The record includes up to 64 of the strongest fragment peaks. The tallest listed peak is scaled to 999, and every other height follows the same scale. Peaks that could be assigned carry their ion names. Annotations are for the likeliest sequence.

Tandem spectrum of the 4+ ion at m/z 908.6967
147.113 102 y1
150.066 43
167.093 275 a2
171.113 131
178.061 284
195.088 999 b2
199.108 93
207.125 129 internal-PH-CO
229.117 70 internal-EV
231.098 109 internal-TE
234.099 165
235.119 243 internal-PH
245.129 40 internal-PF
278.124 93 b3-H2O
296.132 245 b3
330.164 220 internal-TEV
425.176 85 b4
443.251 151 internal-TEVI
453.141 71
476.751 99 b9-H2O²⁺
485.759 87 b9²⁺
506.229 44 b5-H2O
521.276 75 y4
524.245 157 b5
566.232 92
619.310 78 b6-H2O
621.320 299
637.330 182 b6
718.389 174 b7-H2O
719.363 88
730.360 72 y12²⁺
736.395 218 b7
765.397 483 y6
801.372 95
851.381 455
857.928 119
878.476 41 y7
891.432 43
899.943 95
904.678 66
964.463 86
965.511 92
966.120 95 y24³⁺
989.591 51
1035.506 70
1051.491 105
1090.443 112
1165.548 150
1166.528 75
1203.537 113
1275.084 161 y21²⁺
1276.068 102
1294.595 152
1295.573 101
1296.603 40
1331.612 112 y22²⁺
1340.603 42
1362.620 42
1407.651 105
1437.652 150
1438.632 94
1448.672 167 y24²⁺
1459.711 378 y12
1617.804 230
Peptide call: GHTEVIVPHLTESYNSHRDPPEEEIPFC[Carbamidomethyl]TLK [90%]
PTMs: carbamidomethylation on C28
Elemental formula: C160H243N43O52S
Monoisotopic mass: 3630.7413 Da
Share of listed intensity explained: 57%
From protein: Ubiquitin-like modifier-activating enzyme 6 (UBA6, A0AVT1)
Species: Homo sapiens

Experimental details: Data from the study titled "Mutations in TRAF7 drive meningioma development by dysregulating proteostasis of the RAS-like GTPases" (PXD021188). This one is from Homo sapiens. Sample conditions: material: primary meningeal cells; extract: tryptic digest, total proteome. Digest: trypsin. The experiment used Q Exactive HF as its mass spectrometer.